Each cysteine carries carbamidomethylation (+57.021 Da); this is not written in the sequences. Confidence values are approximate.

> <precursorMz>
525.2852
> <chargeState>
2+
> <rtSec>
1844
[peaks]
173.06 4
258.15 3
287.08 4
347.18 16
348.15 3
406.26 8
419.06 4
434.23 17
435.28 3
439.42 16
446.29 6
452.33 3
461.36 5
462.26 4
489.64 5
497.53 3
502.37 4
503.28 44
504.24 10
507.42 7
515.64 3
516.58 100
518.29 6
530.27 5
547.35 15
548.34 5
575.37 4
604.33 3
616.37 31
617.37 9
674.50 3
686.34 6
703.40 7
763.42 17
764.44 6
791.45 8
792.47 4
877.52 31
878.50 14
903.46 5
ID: ATNFIGVAEK (99%)
PTMs: none; Elemental formula: C47H76N12O15; Theoretical neutral mass: 1048.5553 Da; Error: +0.5 ppm; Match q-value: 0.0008
Explained peaks:
347.18,y3 +AEK
446.29,y4 +V
503.28,y5 +G
616.37,y6 +I
763.42,y7 +F
877.52,y8 +N
439.42,y8^2
173.06,b2 +AT
287.08,b3 +N
434.23,b4 +F
547.35,b5 +I
604.33,b6 +G
703.40,b7 +V
903.46,b9 +AE
258.15,y2-H2O
530.27,b5-NH3
686.34,b7-NH3
406.26,a4
516.58,precursor-H2O^2
435.28,b4 M+1
504.24,y5 M+1
548.34,b5 M+1
617.37,y6 M+1
764.44,y7 M+1
878.50,y8 M+1

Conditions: Experimental condition: run type: standard; material: synthetic tryptic peptide pool. Peptides were fragmented with CID and the spectra were recorded on Orbitrap Fusion ETD. Fragment masses are of low resolution, good to about 0.5 m/z. The peptides are synthetic standards.